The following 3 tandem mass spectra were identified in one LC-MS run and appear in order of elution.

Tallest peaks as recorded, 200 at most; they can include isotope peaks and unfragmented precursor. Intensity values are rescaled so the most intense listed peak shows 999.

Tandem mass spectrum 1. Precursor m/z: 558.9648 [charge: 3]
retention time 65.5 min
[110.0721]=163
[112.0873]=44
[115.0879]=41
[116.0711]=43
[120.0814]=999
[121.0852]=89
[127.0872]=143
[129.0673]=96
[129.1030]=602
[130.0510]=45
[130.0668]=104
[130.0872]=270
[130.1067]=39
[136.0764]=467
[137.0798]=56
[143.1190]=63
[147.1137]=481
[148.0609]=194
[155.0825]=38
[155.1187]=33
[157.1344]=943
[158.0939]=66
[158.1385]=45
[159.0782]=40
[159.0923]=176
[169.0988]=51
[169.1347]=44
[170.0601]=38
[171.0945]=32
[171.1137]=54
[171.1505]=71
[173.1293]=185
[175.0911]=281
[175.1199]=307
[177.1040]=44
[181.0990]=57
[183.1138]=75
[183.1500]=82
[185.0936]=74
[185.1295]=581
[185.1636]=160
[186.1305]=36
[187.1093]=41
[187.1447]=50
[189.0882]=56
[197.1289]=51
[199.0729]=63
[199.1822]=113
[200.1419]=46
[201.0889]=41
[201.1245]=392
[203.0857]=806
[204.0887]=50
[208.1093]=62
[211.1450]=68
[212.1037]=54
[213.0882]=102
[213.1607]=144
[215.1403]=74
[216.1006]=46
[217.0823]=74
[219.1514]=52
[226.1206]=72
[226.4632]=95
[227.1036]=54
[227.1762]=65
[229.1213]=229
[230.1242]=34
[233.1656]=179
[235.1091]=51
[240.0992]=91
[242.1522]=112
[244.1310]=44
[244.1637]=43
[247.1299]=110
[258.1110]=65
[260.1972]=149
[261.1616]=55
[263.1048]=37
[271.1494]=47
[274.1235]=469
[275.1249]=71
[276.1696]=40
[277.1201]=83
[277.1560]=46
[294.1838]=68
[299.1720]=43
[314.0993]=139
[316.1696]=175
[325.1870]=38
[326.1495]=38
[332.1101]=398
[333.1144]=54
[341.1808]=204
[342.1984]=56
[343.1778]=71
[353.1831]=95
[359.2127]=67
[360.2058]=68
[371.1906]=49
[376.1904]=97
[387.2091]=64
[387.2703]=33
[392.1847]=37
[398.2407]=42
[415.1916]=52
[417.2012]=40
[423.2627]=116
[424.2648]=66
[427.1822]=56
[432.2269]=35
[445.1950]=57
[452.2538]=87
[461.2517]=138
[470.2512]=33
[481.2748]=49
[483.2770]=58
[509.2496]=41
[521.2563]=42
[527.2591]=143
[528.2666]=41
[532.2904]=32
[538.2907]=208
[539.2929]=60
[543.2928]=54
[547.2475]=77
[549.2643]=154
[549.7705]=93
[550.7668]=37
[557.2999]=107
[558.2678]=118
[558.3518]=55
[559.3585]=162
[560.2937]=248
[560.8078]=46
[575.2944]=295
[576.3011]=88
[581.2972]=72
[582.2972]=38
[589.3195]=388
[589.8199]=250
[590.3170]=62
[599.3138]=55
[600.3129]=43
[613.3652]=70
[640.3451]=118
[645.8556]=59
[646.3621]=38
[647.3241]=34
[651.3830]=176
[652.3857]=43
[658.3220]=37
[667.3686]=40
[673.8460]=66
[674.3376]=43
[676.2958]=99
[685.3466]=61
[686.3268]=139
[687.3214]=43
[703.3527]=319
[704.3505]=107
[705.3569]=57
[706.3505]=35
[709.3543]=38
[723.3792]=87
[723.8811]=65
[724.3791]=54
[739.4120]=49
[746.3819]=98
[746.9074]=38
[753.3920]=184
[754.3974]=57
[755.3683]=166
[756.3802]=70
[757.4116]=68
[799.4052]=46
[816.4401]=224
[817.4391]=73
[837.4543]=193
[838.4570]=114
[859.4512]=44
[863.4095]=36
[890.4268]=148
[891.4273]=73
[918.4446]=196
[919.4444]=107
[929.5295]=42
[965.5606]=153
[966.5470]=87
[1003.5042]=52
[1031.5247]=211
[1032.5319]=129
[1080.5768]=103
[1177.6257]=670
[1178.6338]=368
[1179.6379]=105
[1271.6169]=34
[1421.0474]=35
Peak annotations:
ion	m/z
y1	175.1199
y3	360.2058
y4	461.2517
y5	575.2944
y6	703.3527
y7	816.4401
y8	929.5295
b2	258.1110
b3	371.1906
b5	599.3138
b6	746.3819
b7	859.4512
y1-NH3	158.0939
y3-NH3	343.1778
y6-H2O	685.3466
y6-NH3	686.3268
y7-NH3	799.4052
b2-H2O	240.0992
b3-H2O	353.1831
b4-H2O	452.2538
b5-H2O	581.2972
R-NH3 immonium	112.0873
F immonium	120.0814
F immonium isotope	121.0852
y5 isotope	576.3011
b5-H2O isotope	582.2972
b5 isotope	600.3129
y6 isotope	704.3505
y6 2nd isotope	705.3569
y7 isotope	817.4391
First choice: EQIVEFILQNTGQR, 99%
Calculated monoisotopic mass: 1673.8737 Da; Backbone bonds with an ion: 10 of 13; Neutral mass: 1673.873 Da; Order taken from the database: E1-Q2, V4-E5, G12-Q13
Further peaks fit a co-eluting peptide: LAMAIPDKWIDYLK, 3+, precursor 559.64. Ions: y1 147.1137, b2 185.1295, y2 260.1972, b3 316.1696, b4 387.2091, y3 423.2627, y4 538.2907, y6 837.4543, y7 965.5606, y8 1080.5768

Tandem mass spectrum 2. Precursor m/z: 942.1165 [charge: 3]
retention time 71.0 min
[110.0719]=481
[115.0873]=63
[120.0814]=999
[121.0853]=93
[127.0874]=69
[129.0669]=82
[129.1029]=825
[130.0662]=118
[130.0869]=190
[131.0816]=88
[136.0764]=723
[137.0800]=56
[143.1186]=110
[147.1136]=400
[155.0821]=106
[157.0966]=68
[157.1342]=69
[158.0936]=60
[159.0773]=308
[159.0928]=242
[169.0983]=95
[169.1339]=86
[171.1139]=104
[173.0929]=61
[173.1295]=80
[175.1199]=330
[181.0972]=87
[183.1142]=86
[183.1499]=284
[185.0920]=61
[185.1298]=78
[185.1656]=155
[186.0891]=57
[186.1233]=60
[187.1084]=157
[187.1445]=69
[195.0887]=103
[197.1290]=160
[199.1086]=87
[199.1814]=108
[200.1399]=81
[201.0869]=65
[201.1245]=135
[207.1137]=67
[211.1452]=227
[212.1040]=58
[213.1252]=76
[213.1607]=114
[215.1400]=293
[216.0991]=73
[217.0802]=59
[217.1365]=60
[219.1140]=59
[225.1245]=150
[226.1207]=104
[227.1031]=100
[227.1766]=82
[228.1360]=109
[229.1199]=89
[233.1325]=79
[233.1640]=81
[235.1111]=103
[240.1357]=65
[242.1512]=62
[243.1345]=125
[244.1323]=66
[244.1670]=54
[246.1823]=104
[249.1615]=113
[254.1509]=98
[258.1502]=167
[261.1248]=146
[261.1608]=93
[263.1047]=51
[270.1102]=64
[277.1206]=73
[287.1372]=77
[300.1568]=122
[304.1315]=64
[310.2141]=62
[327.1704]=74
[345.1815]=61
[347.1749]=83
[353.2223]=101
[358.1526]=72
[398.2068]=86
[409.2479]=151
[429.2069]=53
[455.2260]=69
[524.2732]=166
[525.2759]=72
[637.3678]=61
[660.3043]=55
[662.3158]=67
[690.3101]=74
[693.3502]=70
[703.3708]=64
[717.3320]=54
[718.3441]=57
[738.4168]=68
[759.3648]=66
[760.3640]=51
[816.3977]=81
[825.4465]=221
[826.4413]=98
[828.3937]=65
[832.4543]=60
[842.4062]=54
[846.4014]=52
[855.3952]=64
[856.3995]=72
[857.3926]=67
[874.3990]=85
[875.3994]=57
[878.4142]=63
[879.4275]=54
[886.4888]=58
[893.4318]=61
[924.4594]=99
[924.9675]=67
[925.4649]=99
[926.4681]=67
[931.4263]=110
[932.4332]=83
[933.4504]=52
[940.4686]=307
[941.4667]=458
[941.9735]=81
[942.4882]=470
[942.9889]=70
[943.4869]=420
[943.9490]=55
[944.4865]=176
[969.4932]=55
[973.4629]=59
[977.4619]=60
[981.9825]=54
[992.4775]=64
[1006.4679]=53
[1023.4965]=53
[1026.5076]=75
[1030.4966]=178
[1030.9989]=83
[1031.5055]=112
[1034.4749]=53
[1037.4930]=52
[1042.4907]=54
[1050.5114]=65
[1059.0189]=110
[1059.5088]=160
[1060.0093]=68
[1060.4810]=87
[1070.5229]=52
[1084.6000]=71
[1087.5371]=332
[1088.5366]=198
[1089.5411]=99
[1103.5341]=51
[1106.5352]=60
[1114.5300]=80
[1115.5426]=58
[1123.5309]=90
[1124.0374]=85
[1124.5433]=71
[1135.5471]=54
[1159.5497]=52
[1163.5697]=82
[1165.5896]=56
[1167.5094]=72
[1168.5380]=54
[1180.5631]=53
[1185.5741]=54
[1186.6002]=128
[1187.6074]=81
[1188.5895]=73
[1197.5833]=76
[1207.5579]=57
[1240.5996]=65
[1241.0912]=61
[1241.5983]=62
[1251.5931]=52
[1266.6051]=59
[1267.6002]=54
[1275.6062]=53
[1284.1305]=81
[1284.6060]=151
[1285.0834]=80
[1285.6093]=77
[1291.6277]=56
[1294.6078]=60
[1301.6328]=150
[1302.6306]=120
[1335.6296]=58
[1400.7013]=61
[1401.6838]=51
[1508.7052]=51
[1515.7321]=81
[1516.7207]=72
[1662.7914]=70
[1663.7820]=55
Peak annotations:
ion	m/z
y1	147.1136
y2	246.1823
y3	409.2479
y4	524.2732
y5	637.3678
y6	738.4168
y7	825.4465
y8	940.4686
y9	1087.5371
y10	1186.6002
y11	1301.6328
y12	1400.7013
y13	1515.7321
y14	1662.7914
y16++	924.4594
y17++	981.9825
y18++	1030.4966
y19++	1059.0189
y20++	1123.5309
y22++	1240.5996
y23+++	856.3995
b2	159.0773
b3	258.1502
b4	345.1815
y1-H2O	129.1029
y1-NH3	130.0869
y9-NH3	1070.5229
y11-NH3	1284.6060
y17-NH3++	973.4629
y19-NH3++	1050.5114
y20-H2O++	1114.5300
y23-NH3++	1275.6062
b3-H2O	240.1357
b4-H2O	327.1704
b7-H2O	690.3101
a2	131.0816
int. GVS-H2O	226.1207
int. GVS	244.1323
int. GPD	270.1102
int. PDGK	398.2068
int. PDGKFD	660.3043
F immonium	120.0814
Y immonium	136.0764
F immonium isotope	121.0853
Y immonium isotope	137.0800
y4 isotope	525.2759
y16++ isotope	924.9675
y16++ 2nd isotope	925.4649
y18++ isotope	1030.9989
y18++ 2nd isotope	1031.5055
y9 isotope	1088.5366
y9 2nd isotope	1089.5411
y20++ isotope	1124.0374
y20++ 2nd isotope	1124.5433
y10 isotope	1187.6074
y22++ isotope	1241.0912
y22++ 2nd isotope	1241.5983
y11-NH3 isotope	1285.6093
y11 isotope	1302.6306
y14 isotope	1663.7820
First choice: TGVSSFEGPDGKFDVDVFDSTIDYVK, 90%
Calculated monoisotopic mass: 2823.3127 Da; Backbone bonds with an ion: 22 of 25; Neutral mass: 2823.328 Da; Order taken from the database: T1-G2, S5-F6, G11-K12

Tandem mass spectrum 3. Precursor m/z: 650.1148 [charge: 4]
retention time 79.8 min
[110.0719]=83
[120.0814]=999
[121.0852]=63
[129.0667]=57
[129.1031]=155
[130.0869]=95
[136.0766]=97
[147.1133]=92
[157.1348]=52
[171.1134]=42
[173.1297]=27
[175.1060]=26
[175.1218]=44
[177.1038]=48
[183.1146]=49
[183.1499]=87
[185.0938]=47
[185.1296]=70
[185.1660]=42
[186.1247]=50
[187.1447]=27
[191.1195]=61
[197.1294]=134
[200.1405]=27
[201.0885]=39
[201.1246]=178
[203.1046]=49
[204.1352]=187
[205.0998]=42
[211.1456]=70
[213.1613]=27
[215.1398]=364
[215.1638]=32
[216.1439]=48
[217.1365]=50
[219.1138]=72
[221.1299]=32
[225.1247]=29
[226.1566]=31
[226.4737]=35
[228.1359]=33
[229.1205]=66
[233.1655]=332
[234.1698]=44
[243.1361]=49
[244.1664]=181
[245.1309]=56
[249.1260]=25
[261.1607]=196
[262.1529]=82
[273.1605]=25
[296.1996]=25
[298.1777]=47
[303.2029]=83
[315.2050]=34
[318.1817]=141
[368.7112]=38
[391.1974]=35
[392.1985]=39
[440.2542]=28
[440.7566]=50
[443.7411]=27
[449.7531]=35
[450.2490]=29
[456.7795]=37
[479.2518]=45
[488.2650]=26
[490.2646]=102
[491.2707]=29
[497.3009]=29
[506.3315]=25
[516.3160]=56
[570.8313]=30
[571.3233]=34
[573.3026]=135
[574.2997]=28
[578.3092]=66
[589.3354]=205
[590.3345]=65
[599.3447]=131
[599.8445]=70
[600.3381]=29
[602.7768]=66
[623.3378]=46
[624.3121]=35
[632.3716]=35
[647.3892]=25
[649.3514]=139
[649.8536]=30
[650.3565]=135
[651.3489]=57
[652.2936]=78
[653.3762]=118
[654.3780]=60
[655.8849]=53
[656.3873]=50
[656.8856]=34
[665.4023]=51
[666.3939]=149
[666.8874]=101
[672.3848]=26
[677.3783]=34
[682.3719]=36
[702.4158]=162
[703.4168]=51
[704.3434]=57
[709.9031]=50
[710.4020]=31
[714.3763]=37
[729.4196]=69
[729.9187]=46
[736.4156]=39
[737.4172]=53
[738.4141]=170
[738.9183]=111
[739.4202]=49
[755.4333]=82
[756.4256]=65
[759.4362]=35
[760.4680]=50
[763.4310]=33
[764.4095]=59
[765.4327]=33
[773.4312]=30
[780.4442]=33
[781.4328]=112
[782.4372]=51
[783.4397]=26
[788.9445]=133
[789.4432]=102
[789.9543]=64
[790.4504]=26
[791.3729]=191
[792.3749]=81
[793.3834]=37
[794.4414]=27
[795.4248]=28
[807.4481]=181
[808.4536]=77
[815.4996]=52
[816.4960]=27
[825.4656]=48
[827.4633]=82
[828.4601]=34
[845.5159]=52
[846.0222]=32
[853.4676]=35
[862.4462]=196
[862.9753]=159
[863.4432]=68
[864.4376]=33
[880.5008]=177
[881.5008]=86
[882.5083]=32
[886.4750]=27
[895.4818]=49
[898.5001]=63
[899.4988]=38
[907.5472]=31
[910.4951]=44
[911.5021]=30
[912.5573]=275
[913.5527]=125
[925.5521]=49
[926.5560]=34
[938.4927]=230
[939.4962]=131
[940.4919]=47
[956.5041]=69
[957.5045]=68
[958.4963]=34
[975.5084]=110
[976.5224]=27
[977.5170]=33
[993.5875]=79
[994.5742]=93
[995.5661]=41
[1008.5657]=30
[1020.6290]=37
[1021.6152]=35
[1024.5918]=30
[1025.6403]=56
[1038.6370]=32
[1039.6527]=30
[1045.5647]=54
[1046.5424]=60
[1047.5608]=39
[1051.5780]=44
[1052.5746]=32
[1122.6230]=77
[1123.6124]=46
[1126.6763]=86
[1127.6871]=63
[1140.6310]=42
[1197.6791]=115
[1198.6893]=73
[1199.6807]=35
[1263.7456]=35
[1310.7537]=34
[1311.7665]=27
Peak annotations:
ion	m/z
y1	147.1133
y2	204.1352
y3	303.2029
y5	516.3160
y6	653.3762
y7	781.4328
y8	880.5008
y8++	440.7566
y9	993.5875
y9++	497.3009
y10++	570.8313
y11	1197.6791
y11++	599.3447
y12	1310.7537
y12++	655.8849
y13++	729.4196
b2	243.1361
b8	825.4656
b9	956.5041
b11	1140.6310
y1-H2O	129.1031
y1-NH3	130.0869
y2-H2O	186.1247
y7-NH3	764.4095
y14-NH3++	756.4256
b2-H2O	225.1247
b6-NH3	624.3121
b7-H2O	736.4156
b7-H2O++	368.7112
b8-H2O	807.4481
b9-H2O	938.4927
b10-H2O	1051.5780
b11-H2O	1122.6230
a2	215.1398
int. FLG	318.1817
int. HNVV	450.2490
H immonium	110.0719
F immonium	120.0814
F immonium isotope	121.0852
a2 isotope	216.1439
y11++ isotope	599.8445
y6 isotope	654.3780
y12++ isotope	656.3873
y12++ 2nd isotope	656.8856
y13++ isotope	729.9187
y7 isotope	782.4372
y7 2nd isotope	783.4397
b8-H2O isotope	808.4536
y8 isotope	881.5008
y8 2nd isotope	882.5083
b9-H2O isotope	939.4962
b9-H2O 2nd isotope	940.4919
b9 isotope	957.5045
b10-H2O isotope	1052.5746
y11 isotope	1198.6893
y12 isotope	1311.7665
First choice: EIANGRLAMLAFLGFIVQHNVVGK, 99%
Calculated monoisotopic mass: 2596.4312 Da; Backbone bonds with an ion: 15 of 23; Neutral mass: 2596.430 Da; Order taken from the database: E1-I2, A3-A8, L10-A11, N20-V21
Further peaks fit a co-eluting peptide: LFLSILHTIPLIVVESR, 3+, precursor 650.73. Ions: b2 261.1607, y2 262.1529, y3 391.1974, y4 490.2646, y5 589.3354, y6 702.4158, y7 815.4996, y8 912.5573, b8 925.5521, y9 1025.6403, b9 1038.6370, y11 1263.7456

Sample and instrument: Peptides were generated by digestion with trypsin. Ion dissociation was performed by HCD.